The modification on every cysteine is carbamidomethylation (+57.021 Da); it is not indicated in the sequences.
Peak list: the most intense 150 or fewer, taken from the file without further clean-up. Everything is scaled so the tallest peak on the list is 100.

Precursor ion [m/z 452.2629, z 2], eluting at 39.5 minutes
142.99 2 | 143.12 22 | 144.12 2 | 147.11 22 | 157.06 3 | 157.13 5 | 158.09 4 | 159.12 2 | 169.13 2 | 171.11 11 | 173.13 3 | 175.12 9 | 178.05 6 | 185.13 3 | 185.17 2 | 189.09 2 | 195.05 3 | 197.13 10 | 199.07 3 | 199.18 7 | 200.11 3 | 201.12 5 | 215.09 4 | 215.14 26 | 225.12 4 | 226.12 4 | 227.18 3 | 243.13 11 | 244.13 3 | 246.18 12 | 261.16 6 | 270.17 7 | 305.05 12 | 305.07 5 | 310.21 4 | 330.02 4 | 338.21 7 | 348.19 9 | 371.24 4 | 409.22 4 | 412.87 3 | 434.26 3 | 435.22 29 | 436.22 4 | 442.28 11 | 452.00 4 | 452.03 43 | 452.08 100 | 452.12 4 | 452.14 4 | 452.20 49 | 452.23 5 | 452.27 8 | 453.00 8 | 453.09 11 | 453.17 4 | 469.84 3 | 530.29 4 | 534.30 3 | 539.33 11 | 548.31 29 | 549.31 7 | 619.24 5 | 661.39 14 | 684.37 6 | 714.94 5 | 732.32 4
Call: ELILSSNK (99%)
Error: +4.4 ppm
Explained intensity: 30%
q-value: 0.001
Measured neutral mass: 902.511 Da
Peaks accounted for: 147.11 y1; 173.13 int LS-CO; 199.18 int LI-CO; 201.12 int LS; 215.14 a2; 225.12 b2-H2O; 227.18 int LI; 243.13 b2; 244.13 y2-NH3; 261.16 y2; 338.21 b3-H2O; 348.19 y3; 435.22 y4; 436.22 y4 iso1; 530.29 y5-H2O; 548.31 y5; 549.31 y5 iso1; 661.39 y6

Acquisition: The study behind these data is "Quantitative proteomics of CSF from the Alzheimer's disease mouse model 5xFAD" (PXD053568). The biological source of the sample is Mus musculus. The sample: material: cerebrospinal fluid. Digestion: trypsin. The instrument in this experiment was Q Exactive HF; ions were fragmented by HCD.